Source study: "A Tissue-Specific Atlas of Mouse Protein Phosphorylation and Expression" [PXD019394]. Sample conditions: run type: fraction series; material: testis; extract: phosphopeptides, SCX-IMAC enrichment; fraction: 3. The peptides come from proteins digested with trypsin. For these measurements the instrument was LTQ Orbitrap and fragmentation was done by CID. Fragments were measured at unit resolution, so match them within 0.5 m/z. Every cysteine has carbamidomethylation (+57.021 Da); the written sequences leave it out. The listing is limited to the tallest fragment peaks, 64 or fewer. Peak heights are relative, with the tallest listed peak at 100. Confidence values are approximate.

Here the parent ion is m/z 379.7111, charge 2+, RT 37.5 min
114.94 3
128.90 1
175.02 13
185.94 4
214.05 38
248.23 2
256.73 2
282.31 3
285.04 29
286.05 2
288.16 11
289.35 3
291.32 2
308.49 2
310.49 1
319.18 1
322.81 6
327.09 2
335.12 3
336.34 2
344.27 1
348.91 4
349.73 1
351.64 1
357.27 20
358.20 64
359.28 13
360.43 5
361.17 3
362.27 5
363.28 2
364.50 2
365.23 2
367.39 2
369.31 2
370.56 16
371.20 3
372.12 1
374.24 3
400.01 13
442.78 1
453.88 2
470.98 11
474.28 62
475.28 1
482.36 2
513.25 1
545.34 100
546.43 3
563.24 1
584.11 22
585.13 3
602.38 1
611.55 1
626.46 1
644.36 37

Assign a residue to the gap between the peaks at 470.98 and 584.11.
Observed 113.13, residue mass 113.08, matched to leucine or isoleucine (L/I).

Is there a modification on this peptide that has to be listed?
The answer is yes: carbamylation on the N-terminus.

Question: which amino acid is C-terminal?
R, arginine.

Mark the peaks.
y1 +R = 175.02 | y2 +I = 288.16 | y4 +DA = 474.28 | y5 +A = 545.34 | y6 +V = 644.36 | y6^2 = 322.81 | b1 +[Carbamyl]-A = 114.94 | b2 +V = 214.05 | b3 +A = 285.04 | b4 +D = 400.01 | b5 +A = 470.98 | b6 +I = 584.11 | a2 = 185.94 | parent-H2O^2 = 370.56 | y4 13C = 475.28 | y5 13C = 546.43 | b6 13C = 585.13

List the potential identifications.
[Carbamyl]-AVADAIR 90%

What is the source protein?
T-complex protein 1 subunit delta (Cct4, P80315), residues 43 to 49.

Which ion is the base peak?
For m/z 545.34, the assignment is y5: the last 5 residues (ADAIR), charge 1+.

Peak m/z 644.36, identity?
The m/z 644.36 peak is y6, meaning the last 6 residues (VADAIR), charge 1+.

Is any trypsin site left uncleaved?
No missed cleavages.